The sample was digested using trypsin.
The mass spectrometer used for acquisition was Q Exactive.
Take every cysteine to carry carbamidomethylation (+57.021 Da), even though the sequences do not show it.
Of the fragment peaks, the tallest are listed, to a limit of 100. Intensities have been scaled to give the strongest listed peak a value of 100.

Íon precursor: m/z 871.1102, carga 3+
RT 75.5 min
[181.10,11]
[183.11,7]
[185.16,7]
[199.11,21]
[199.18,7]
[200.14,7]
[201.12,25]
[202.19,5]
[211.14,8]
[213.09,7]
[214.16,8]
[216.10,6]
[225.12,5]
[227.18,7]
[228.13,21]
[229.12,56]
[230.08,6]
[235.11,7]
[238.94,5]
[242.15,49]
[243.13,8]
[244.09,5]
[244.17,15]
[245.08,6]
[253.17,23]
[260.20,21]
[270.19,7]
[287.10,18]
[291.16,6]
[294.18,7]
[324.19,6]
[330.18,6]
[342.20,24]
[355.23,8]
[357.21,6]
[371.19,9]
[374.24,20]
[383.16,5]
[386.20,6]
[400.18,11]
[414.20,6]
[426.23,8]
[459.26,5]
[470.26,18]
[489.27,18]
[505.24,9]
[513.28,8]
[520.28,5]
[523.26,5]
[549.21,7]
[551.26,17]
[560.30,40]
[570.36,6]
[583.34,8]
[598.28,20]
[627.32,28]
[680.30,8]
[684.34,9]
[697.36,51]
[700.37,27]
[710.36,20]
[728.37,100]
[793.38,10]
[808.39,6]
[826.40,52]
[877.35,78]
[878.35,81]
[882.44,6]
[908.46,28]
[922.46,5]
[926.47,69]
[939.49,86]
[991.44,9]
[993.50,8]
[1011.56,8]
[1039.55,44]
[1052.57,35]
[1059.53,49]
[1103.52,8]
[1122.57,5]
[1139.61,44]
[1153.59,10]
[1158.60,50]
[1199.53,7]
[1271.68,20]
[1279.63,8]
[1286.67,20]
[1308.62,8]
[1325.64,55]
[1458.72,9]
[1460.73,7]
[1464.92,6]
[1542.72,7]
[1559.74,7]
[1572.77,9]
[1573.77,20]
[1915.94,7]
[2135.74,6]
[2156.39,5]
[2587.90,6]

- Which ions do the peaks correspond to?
  260.20 is y2+ +IK | 374.24 is y3+ +N | 489.27 is y4+ +D | 560.30 is y5+ +A | 697.36 is y6+ +H | 826.40 is y7+ +E | 939.49 is y8+ +I | 1052.57 is y9+ +I | 1139.61 is y10+ +S | 1286.67 is y11+ +F | 1458.72 is y13+ +GD | 1572.77 is y14+ +N | 270.19 is b2+ +LR | 513.28 is b4+ +NE | 627.32 is b5+ +N | 728.37 is b6+ +T | 926.47 is b8+ +PT | 1039.55 is b9+ +L | 520.28 is b9++ | 1153.59 is b10+ +N | 1325.64 is b12+ +GD | 1559.74 is b14+ +FS | 357.21 is y3-NH3+ | 922.46 is y8-NH3+ | 1122.57 is y10-NH3+ | 253.17 is b2-NH3+ | 710.36 is b6-H2O+ | 808.39 is b7-NH3+ | 908.46 is b8-H2O+ | 1308.62 is b12-NH3+ | 1542.72 is b14-NH3+ | 700.37 is a6+ | 1011.56 is a9+ | 181.10 is int(TP-H2O) | 183.11 is int(SI-H2O) | 199.11 is int(TP) | 199.18 is int(II-CO) | 200.14 is int(LN-CO) | 201.12 is int(SI) | 216.10 is int(NT) | 225.12 is int(IE-H2O) | 227.18 is int(II) | 228.13 is int(LN) | 230.08 is int(DN) | 235.11 is int(FS) | 243.13 is int(IE) | 244.09 is int(NE) | 287.10 is int(NGD) | 386.20 is int(TLNG) | 400.18 is int(LNGD) | 414.20 is int(NTPT) | 426.23 is int(PTLN) | 598.28 is int(PTLNGD)

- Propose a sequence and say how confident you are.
  LRNENTPTLNGDFSIIEHADNIK [almost certain, 99%]

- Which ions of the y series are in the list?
  y2, y3, y4, y5, y6, y7, y8, y9, y10, y11, y13 and y14.

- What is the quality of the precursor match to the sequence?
  With a calculated m/z of 871.1085, the error comes to +1.9 ppm.

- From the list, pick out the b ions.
  b2, b4, b5, b6, b8, b9, b10, b12 and b14.

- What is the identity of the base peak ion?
  That peak, m/z 728.37, is b6+: the first 6 residues (LRNENT), charge 1+.